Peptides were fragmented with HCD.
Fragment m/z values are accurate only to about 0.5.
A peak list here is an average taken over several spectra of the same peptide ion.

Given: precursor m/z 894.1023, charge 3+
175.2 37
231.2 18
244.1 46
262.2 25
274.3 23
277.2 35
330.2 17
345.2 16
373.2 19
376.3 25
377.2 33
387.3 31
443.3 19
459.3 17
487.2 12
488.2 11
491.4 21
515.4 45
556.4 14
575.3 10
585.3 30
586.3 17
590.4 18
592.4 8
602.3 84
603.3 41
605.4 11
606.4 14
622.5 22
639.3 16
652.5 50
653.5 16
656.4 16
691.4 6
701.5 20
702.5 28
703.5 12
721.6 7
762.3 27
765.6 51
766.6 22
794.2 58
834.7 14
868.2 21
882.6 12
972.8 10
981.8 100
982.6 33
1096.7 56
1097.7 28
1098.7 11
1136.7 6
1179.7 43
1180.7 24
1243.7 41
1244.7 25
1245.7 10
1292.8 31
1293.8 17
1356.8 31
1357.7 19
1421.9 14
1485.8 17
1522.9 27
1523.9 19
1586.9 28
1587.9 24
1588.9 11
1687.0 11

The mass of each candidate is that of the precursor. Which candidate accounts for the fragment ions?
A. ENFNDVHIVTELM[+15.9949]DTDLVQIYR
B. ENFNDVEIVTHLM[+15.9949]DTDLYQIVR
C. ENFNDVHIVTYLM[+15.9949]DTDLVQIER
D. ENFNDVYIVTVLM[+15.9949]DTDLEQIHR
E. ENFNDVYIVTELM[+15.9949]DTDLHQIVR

Option E: ENFNDVYIVTELM[+15.9949]DTDLHQIVR. Match counts for b and y ions: 5 for A, 7 for B, 5 for C, 8 for D and 17 for E.

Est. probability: 0.99
Peaks accounted for:
y1	175.2
y2	274.3
y3	387.3
y4	515.4
y5	652.5
y6	765.6
y8(2+)	491.4
y9	1096.7
y10	1243.7
y10(2+)	622.5
y11	1356.8
y12	1485.8
y13	1586.9
y13(2+)	794.2
b2	244.1
b7	882.6
y14-18(2+)	834.7
y16-18(2+)	972.8
y19-18(2+)	1136.7
b3-18	373.2
b4-18	487.2
b5-18	602.3
b6-18	701.5
a6	691.4
y16(2+) or y8	981.8
b5-18 iso1	603.3
y5 iso1	653.5
y6 iso1	766.6
y9 iso1	1097.7
y10 iso1	1244.7
y11 iso1	1357.7
y13 iso1	1587.9